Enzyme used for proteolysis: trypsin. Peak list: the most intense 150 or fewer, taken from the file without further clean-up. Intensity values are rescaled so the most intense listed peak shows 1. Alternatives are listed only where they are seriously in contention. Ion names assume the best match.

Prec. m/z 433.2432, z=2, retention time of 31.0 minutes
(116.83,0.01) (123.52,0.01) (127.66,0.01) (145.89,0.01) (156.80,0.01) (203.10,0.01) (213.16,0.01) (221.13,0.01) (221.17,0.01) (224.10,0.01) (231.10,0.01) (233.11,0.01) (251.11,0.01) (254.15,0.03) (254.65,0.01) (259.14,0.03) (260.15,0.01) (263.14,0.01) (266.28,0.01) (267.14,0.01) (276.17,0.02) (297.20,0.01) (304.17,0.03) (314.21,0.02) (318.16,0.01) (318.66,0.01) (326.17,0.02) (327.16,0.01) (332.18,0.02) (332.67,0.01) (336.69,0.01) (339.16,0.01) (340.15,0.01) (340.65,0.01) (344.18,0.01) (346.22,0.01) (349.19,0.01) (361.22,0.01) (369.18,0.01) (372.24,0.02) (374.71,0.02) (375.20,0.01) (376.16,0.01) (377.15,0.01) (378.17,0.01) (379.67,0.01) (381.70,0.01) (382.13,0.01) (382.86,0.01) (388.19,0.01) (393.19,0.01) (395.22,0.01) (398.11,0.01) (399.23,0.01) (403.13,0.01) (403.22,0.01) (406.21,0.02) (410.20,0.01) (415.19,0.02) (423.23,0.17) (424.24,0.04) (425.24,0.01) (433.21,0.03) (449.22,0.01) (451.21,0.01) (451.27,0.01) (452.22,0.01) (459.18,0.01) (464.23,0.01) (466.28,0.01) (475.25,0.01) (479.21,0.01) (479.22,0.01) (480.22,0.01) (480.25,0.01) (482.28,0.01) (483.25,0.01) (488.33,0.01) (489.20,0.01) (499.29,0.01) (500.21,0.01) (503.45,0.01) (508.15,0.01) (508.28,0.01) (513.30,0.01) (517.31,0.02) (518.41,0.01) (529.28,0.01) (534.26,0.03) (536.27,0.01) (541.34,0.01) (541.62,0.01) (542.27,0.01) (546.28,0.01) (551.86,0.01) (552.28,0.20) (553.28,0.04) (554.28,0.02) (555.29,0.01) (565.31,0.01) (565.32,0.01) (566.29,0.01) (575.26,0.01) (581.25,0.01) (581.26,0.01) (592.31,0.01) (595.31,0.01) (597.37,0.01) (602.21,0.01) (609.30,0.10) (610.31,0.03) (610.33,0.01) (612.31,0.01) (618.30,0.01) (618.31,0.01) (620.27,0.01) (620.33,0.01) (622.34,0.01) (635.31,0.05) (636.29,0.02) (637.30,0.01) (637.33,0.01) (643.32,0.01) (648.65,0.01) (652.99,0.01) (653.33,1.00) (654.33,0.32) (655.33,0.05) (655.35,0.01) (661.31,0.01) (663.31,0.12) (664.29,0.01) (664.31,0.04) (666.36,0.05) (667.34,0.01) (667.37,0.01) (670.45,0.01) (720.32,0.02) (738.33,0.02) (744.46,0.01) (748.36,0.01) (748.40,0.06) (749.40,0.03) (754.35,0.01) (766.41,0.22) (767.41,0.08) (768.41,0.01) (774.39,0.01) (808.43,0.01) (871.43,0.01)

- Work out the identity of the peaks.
  y2 +TR at 276.17 | y3 +F at 423.23 | y4 +E at 552.28 | y5 +T at 653.33 | y5++ at 327.16 | y6 +L at 766.41 | b2 +VL at 213.16 | b3 +T at 314.21 | y2-NH3 at 259.14 | y3-NH3 at 406.21 | y4-H2O at 534.26 | y5-H2O at 635.31 | y5-NH3 at 636.29 | y5-H2O++ at 318.16 | y5-NH3++ at 318.66 | y6-H2O at 748.40 | y6-H2O++ at 374.71 | y6-NH3++ at 375.20 | int(TE-CO) at 203.10 | int(TE) at 231.10 | int(LTE-H2O) at 326.17 | int(LTE) at 344.18 | y3 13C at 424.24 | y3 13C2 at 425.24 | y4 13C at 553.28 | y4 13C2 at 554.28 | y4 13C3 at 555.29 | y5-NH3 13C at 637.30 | y5 13C at 654.33 | y5 13C2 at 655.33 | y6-H2O 13C at 749.40 | y6 13C at 767.41 | y6 13C2 at 768.41

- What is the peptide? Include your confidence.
  VLTEFTR
P(correct): 99%
Another precursor seems to contribute: YHIIHADIYR [z=3] - y3 at 451.27 | y4 at 566.29 | y5 at 637.33 | y6 at 774.39